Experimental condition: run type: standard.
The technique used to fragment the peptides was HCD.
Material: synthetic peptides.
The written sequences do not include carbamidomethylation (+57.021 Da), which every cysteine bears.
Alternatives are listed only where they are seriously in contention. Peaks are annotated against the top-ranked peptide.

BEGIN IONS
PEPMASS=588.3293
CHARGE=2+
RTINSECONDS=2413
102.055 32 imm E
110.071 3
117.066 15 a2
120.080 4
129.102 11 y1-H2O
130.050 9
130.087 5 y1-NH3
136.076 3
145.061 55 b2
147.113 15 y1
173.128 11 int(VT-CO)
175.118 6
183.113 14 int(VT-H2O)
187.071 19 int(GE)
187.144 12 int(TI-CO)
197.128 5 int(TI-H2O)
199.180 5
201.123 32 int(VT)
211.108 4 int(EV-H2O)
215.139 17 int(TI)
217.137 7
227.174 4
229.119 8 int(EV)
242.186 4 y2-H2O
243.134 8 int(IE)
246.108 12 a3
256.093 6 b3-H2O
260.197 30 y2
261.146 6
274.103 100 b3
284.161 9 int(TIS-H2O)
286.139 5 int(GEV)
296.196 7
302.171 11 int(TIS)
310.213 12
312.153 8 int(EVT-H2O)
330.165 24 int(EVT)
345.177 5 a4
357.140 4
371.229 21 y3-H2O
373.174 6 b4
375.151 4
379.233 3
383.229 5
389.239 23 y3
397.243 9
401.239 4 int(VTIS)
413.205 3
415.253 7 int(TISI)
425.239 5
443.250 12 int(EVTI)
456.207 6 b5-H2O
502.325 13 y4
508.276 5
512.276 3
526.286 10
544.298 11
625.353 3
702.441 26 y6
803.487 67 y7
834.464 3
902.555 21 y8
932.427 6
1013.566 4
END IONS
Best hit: SGEVTISIELK
Reliability: 99%
PTMs: none
Bonds covered: 8 of 10
Order taken from the database: S1-G2, I6-S7